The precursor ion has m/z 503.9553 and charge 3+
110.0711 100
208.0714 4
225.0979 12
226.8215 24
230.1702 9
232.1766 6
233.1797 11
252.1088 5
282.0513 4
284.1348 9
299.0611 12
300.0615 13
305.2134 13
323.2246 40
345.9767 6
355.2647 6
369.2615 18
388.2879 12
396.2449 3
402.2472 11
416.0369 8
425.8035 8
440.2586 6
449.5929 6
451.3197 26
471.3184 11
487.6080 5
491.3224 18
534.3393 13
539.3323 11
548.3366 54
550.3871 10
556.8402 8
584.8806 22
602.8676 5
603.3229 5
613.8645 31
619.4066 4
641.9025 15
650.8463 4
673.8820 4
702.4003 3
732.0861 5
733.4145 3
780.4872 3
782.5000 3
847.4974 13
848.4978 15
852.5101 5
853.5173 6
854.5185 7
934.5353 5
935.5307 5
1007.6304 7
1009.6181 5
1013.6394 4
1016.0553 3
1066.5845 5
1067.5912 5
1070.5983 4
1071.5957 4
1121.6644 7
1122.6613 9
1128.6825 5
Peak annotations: 284.1348 y2; 369.2615 b1++; 425.8035 b2++; 491.3224 b3++; 556.8402 b4++; 613.8645 b5++; 673.8820 b6-NH3++; 110.0711 immonium H; 305.2134 tag ion
Candidate: [TMTpro]-K[TMTpro]LMMNHQ, 0.85
PTMs: a TMTpro tag on the N-terminus and a TMTpro tag on K1
Molecular formula: C53[13C]14H114N14[15N]4O16S2
Monoisotopic mass: 1508.8453 Da
Precursor error: -0.8 ppm
Share of listed intensity explained: 29%
Neutral mass: 1508.844 Da
Residues whose order the peaks leave open: H6-Q7

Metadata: Proteins were proteolysed with trypsin. Acquisition instrument: Orbitrap Fusion Lumos.